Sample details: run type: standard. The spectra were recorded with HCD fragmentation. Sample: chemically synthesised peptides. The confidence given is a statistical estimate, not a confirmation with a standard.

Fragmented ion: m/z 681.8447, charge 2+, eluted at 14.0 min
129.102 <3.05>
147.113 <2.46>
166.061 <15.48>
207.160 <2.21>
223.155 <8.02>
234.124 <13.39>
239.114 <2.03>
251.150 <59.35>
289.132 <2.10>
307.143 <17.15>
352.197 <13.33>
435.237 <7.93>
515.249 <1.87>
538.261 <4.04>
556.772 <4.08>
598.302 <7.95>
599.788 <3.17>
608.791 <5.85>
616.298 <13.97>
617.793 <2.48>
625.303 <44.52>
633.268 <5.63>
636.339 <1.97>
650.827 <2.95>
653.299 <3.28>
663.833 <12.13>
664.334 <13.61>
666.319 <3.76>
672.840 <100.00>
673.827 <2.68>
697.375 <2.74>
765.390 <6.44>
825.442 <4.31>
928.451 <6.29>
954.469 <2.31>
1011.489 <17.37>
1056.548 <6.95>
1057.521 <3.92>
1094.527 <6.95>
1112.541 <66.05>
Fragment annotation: 147.113: y1 +K | 307.143: y2 +C(cam) | 435.237: y3 +K | 598.302: y4 +Y | 697.375: y5 +V | 954.469: y7 +EQ | 1011.489: y8 +G | 1112.541: y9 +T | 556.772: y9++ | 625.303: y10++ +H | 251.150: b2 +IH | 352.197: b3 +T | 538.261: b5 +GE | 666.319: b6 +Q | 765.390: b7 +V | 928.451: b8 +Y | 1056.548: b9 +K | 608.791: b10++ +C(cam) | 129.102: y1-H2O | 289.132: y2-H2O | 1094.527: y9-H2O | 616.298: y10-H2O++ | 599.788: b10-H2O++ | 223.155: a2 | 672.840: precursor-H2O++ | 239.114: internal HT
Putative peptide: IHTGEQVYKC(cam)K (near certain, 99%)
Mass error: -1.0 ppm
Matched intensity: 83%
Bond coverage: 10 of 10
Measured neutral mass: 1361.675 Da